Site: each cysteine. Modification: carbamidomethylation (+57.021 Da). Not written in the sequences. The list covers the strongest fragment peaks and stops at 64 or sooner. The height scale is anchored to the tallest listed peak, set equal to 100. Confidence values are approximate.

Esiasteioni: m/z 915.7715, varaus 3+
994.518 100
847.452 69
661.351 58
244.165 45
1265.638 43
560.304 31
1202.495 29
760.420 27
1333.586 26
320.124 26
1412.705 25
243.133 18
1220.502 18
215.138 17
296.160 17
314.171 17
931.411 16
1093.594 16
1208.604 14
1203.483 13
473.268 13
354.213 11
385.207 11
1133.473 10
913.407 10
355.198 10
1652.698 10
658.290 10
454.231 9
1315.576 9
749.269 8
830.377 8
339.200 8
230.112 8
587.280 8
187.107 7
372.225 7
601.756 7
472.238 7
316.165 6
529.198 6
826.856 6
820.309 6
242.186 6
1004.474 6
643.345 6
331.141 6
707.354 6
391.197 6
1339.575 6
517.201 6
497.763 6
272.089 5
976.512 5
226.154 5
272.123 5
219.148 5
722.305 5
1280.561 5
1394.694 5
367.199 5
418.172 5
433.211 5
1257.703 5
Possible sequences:
1) ELAASGN[Ammonia-loss]GFTSDSLFGDVFSVTSTQPK, probability 0.70
Neutral mass: 2744.293 Da
Ions assigned:
994.518 100 <y9>
847.452 69 <y8>
661.351 58 <y6>
244.165 45 <y2>
1265.638 43 <y12>
560.304 31 <y5>
1202.495 29 <b13-H2O>
760.420 27 <y7>
1333.586 26 <b14>
320.124 26 <FGD internal>
1412.705 25 <y13>
243.133 18 <b2>
1220.502 18 <b13>
215.138 17 <a2>
296.160 17 <b3-H2O>
314.171 17 <b3>
931.411 16 <b10>
1093.594 16 <y10>
1208.604 14 <y11>
1203.483 13 <b13-NH3>
473.268 13 <y4>
354.213 11 <y3-H2O>
385.207 11 <b4>
1133.473 10 <b12>
913.407 10 <b10-H2O>
355.198 10 <y3-NH3>
1652.698 10 <b17>
658.290 10 <unknown>
454.231 9 <b5-H2O>
1315.576 9 <b14-H2O>
749.269 8 <unknown>
830.377 8 <b9>
339.200 8 <unknown>
230.112 8 <TQ internal>
587.280 8 <unknown>
187.107 7 <SV internal>
372.225 7 <y3>
601.756 7 <unknown>
472.238 7 <b5>
316.165 6 <unknown>
529.198 6 <unknown>
826.856 6 <unknown>
820.309 6 <unknown>
242.186 6 <unknown>
1004.474 6 <unknown>
643.345 6 <y6-H2O>
331.141 6 <unknown>
707.354 6 <unknown>
391.197 6 <unknown>
1339.575 6 <unknown>
517.201 6 <unknown>
497.763 6 <y9^2+>
272.089 5 <unknown>
976.512 5 <y9-H2O>
226.154 5 <y2-H2O>
272.123 5 <GDV internal>
219.148 5 <unknown>
722.305 5 <unknown>
1280.561 5 <unknown>
1394.694 5 <y13-H2O>
367.199 5 <b4-H2O>
418.172 5 <unknown>
433.211 5 <LFGD internal>
1257.703 5 <unknown>

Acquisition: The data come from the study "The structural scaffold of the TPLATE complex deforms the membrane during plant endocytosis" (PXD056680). The sample was sourced from Arabidopsis thaliana. Purified TPLATE complex crosslinked with DSSO in solution, reduced, alkylated, Trypsin/LysC digested; nanoLC on 50 cm μPAC C18 column, Orbitrap Fusion Lumos data-dependent acquisition with stepped HCD. Protein digestion was performed with trypsin.